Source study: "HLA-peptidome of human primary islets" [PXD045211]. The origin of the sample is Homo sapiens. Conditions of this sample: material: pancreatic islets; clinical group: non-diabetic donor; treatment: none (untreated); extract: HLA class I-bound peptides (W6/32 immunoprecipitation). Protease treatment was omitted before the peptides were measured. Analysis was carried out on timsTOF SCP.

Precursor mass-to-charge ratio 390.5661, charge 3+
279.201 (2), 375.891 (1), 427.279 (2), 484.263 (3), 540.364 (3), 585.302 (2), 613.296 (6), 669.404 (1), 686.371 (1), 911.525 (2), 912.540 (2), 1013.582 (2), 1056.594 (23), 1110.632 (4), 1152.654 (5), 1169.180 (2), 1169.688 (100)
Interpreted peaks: 279.201 = y4²⁺ | 912.540 = y7 | 1013.582 = y8 | 484.263 = b4 | 613.296 = b5 | 427.279 = y3-NH3 | 540.364 = y4-NH3 | 669.404 = y5-NH3 | 585.302 = a5 | 1169.688 = precursor
What it could be: {"RTPEEIRRI": "very likely"}
Molecular formula: C49H88N18O15 | Monoisotopic mass: 1168.6677 Da | Mass error: +7.5 ppm | Bonds covered: 4 of 8 | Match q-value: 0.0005 | Observed mass: 1168.676 Da | Order taken from the database: P3-E4, I6-I9